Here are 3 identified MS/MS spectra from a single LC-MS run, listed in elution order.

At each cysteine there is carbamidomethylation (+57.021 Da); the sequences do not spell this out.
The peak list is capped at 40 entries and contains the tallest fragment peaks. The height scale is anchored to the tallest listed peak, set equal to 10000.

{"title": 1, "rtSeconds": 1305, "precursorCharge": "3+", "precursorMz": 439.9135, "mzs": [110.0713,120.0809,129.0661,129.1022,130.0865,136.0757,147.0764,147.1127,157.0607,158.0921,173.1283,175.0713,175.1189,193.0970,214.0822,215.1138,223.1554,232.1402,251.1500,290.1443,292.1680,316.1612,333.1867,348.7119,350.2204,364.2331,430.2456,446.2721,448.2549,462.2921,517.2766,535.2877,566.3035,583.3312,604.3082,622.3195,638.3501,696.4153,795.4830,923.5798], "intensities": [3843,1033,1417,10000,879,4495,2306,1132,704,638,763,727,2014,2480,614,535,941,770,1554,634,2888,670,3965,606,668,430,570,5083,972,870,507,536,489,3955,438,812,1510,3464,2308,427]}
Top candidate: SSGYKVIHITGR (confidence 99%)
Explained intensity: 70%
Residues the ladder does not order: G3-Y4
Fragment annotation: 175.12 y_1; 232.14 y_2; 333.19 y_3; 446.27 y_4; 583.33 y_5; 292.17 y_5++; 696.42 y_6; 348.71 y_6++; 795.48 y_7; 923.58 y_8; 462.29 y_8++; 175.07 b_2; 622.32 b_6; 158.09 y_1-NH3; 215.11 y_2-NH3; 316.16 y_3-NH3; 566.30 y_5-NH3; 157.06 b_2-H2O; 214.08 b_3-H2O; 604.31 b_6-H2O; 535.29 b_10-NH3++; 147.08 a_2; 223.16 int(IH-CO); 251.15 int(IH); 350.22 int(VIH); 364.23 int(IHI); 448.25 int(GYKV); 110.07 imm(H); 136.08 imm(Y)

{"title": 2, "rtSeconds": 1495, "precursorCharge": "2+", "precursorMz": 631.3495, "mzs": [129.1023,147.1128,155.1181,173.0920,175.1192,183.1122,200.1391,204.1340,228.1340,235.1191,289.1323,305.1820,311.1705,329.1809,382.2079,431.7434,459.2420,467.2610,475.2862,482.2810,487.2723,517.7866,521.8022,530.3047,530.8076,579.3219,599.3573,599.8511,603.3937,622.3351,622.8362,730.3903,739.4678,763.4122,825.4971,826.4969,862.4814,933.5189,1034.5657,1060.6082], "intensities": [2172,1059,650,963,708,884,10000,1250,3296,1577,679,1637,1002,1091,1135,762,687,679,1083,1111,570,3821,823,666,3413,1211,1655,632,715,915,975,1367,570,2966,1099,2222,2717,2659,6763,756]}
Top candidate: NITAVCKAVTGK (confidence 99%)
Explained intensity: 68%
Residues the ladder does not order: N1-I2, C6-K7, A8-V9
Fragment annotation: 147.11 y_1; 204.13 y_2; 305.18 y_3; 475.29 y_5; 763.41 y_7; 382.21 y_7++; 862.48 y_8; 431.74 y_8++; 933.52 y_9; 467.26 y_9++; 1034.57 y_10; 517.79 y_10++; 228.13 b_2; 329.18 b_3; 129.10 y_1-H2O; 311.17 b_3-H2O; 200.14 a_2; 622.84 prec-NH3++; 173.09 int(TA); 289.13 int(CK)

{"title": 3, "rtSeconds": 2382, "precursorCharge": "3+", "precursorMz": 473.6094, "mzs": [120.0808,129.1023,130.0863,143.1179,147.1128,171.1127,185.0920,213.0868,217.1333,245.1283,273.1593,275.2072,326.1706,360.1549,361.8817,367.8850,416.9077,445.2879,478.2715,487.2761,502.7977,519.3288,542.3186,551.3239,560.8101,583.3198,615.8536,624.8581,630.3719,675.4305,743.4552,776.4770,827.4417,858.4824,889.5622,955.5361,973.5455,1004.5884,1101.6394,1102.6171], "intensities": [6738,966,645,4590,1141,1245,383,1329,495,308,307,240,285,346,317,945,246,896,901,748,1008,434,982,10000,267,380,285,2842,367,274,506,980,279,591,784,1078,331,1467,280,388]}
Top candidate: GLFPDITRPFKK (confidence 99%)
Explained intensity: 87%
Residues the ladder does not order: G1-L2, P9-F10
Fragment annotation: 147.11 y_1; 275.21 y_2; 519.33 y_4; 675.43 y_5; 776.48 y_6; 889.56 y_7; 445.29 y_7++; 1004.59 y_8; 502.80 y_8++; 1101.64 y_9; 551.32 y_9++; 367.89 y_9+++; 624.86 y_10++; 416.91 y_10+++; 171.11 b_2; 129.10 y_1-H2O; 130.09 y_1-NH3; 542.32 y_9-H2O++; 615.85 y_10-H2O++; 143.12 a_2; 185.09 int(PD-CO); 213.09 int(PD); 217.13 int(FP-CO); 245.13 int(FP); 326.17 int(PDI); 360.15 int(FPD); 583.32 int(PDITR); 120.08 imm(F)

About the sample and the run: Note that fragmentation was by HCD. Sample: chemically synthesised peptides.